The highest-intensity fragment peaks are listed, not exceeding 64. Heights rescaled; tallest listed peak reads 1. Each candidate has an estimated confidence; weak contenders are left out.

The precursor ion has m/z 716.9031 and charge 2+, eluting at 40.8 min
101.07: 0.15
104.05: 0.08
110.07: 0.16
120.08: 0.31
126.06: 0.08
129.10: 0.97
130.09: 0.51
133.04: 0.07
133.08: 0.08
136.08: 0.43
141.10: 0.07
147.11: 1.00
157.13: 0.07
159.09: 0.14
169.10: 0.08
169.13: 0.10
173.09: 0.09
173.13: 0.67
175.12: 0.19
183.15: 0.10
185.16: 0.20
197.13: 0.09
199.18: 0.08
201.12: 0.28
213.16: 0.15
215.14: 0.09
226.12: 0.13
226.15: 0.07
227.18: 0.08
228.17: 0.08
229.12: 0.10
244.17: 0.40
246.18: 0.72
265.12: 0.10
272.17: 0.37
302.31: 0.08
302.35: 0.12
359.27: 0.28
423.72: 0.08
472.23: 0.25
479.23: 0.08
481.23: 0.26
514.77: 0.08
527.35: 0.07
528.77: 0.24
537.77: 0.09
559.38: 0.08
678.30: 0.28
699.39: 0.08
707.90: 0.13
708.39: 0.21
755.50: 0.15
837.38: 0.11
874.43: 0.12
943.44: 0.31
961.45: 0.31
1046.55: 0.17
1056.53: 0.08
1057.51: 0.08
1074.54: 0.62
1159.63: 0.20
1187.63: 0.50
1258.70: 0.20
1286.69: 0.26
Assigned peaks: 147.11 is y1, 129.10 is y1-18, 246.18 is y2, 173.13 is internal-SI-28, 1074.54 is b9, 130.09 is y1-17, 1187.63 is b10, 961.45 is b8, 943.44 is b8-18, 120.08 is imm F, 678.30 is b5, 201.12 is internal-SI, 359.27 is y3, 1286.69 is b11, 481.23 is b8^2, 472.23 is b8-18^2, 528.77 is b9-18^2, 708.39 is parent-17^2, 1258.70 is a11, 185.16 is internal-LV-28, 1159.63 is a10, 1046.55 is a9, 755.50 is y7, 213.16 is internal-LV, 101.07 is a1, 707.90 is parent-18^2, 874.43 is b7, 169.13 is internal-PV-28, 197.13 is internal-PV, 537.77 is b9^2, 199.18 is internal-IL-28, 1056.53 is b9-18, 227.18 is internal-IL, 104.05 is imm M, 1057.51 is b9-17, 228.17 is y2-18, 559.38 is y5
Suggested sequence: QFMRDPVSILVK
Assignment confidence: almost certain
Formula: C65H109N17O17S; Calculated monoisotopic mass: 1431.7908 Da; Bonds covered: 6 of 11; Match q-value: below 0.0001; Source protein: RNA helicase (QR46_3743, A0A132NQ69); Protein positions: 212-223; Species: Giardia duodenalis; Measured neutral mass: 1431.792 Da; Residues the ladder does not order: Q1-D5, P6-V7

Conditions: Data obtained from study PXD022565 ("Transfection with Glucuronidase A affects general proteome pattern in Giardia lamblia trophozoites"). This sample is of Giardia duodenalis assemblage B origin. Experimental condition: strain: WBC6; material: trophozoites; genotype: wild type (untransfected); medium: modified TYI-S-33. For digestion, trypsin was used. Fragmentation was carried out by HCD, with Q Exactive HF as the instrument.